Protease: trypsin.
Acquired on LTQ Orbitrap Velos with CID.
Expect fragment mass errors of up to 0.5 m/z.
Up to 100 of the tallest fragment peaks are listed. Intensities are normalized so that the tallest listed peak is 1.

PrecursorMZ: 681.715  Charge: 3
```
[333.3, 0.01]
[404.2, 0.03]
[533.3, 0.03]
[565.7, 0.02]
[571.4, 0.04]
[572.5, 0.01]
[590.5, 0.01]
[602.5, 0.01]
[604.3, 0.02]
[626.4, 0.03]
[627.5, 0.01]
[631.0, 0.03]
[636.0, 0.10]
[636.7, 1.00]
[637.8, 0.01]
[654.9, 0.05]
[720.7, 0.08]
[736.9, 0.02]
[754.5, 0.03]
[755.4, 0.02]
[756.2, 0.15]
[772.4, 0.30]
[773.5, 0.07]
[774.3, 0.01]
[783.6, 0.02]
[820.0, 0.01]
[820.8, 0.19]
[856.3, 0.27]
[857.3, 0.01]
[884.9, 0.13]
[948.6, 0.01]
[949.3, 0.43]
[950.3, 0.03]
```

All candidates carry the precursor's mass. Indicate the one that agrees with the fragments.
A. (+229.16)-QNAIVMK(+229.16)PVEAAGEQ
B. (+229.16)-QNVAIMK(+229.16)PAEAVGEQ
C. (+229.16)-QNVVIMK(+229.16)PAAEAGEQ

Answer: C

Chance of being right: 0.99
Peaks accounted for:
- y4, 404.2
- y5, 533.3
- y8, 772.4
- y10++, 631.0
- b3, 571.4
- b7++, 636.7
- b9++, 720.7
- b10++, 756.2
- b11++, 820.8
- b12++, 856.3
- b13++, 884.9
- b14++, 949.3
- y8-H2O, 754.5
- b3 isotope, 572.5
- y8-H2O isotope, 755.4
- y8 isotope, 773.5